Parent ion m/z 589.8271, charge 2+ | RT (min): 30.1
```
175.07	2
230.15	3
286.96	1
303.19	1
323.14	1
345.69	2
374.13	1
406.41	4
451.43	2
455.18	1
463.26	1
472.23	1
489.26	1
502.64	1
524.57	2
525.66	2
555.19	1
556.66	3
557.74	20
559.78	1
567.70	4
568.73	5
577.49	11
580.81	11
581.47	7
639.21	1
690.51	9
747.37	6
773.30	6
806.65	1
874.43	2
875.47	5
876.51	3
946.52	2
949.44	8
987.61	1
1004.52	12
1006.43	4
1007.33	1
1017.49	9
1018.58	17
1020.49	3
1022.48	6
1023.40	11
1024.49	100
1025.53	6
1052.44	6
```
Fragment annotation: 175.07 y1 +R | 773.30 y7 | 406.41 b1 +[TMTpro]-T | 577.49 b3 +GN | 690.51 b4 +I | 747.37 b5 +G | 875.47 b6 +Q | 1004.52 b7 +E | 580.81 prec-H2O²⁺ | 876.51 b6 iso1
Best candidate: [TMTpro]-TGNIGQER (secure, 99%)
Modified residues: a TMTpro tag on the N-terminus; Molecular formula: C42[13C]7H84N14[15N]2O17; Mass error: +1.7 ppm; Backbone bonds with an ion: 6 of 7; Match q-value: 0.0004; Source protein: Spectrin beta chain, non-erythrocytic 1 (Sptbn1, Q62261); Measured neutral mass: 1177.640 Da; Stretches of unproven order: G2-N3

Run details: The sample material stems from Mus musculus. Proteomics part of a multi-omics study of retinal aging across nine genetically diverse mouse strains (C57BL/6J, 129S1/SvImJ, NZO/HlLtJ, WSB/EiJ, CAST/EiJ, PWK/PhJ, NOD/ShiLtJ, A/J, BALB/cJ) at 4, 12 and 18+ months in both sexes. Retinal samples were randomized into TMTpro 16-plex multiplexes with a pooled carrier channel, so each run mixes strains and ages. Sample conditions: material: retina; mixed conditions: nine mouse strains at 4, 12 and 18 months, both sexes, plus pooled carrier channel. The peptides come from proteins digested with trypsin. Fragmentation: CID; instrument: Orbitrap Eclipse. Low-resolution MS/MS; allow 0.5 m/z on fragment masses.